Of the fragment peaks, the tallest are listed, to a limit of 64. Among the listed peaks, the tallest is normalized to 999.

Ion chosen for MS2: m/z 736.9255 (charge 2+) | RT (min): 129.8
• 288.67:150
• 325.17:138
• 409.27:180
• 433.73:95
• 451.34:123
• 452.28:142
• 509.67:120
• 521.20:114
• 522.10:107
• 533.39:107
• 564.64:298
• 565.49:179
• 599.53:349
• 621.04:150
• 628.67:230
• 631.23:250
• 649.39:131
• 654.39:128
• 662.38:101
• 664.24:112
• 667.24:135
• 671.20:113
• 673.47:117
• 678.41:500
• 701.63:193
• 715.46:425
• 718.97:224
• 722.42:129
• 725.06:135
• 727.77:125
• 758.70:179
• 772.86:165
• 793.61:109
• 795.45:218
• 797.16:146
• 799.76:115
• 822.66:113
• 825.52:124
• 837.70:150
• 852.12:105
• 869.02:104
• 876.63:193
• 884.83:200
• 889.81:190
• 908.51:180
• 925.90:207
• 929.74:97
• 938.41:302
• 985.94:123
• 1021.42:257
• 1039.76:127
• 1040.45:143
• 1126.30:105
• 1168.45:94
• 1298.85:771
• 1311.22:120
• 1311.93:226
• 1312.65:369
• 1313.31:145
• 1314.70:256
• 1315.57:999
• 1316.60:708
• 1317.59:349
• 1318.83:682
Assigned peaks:
795.45  y_7
908.51  y_8 +L
1021.42  y_9 +L
452.28  b_1 +(+304.21)-F
678.41  b_3 +LL
825.52  b_4 +F
938.41  b_5 +L
1039.76  b_6 +T
1298.85  b_9 +GSD
727.77  precursor-18(2+)
Candidates:
1. (+304.21)-FLLFLTGSDR [very high]
Elemental formula: C63[13C]7H110N14[15N]2O18
Calculated mass: 1471.8360 Da
Precursor mass error: +0.3 ppm
Explained intensity: 20%

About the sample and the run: Material from Mus musculus was analysed. Digestion protease: trypsin. Spectra were recorded on Orbitrap Eclipse using CID fragmentation. The fragment scans are low resolution (about ±0.5 m/z).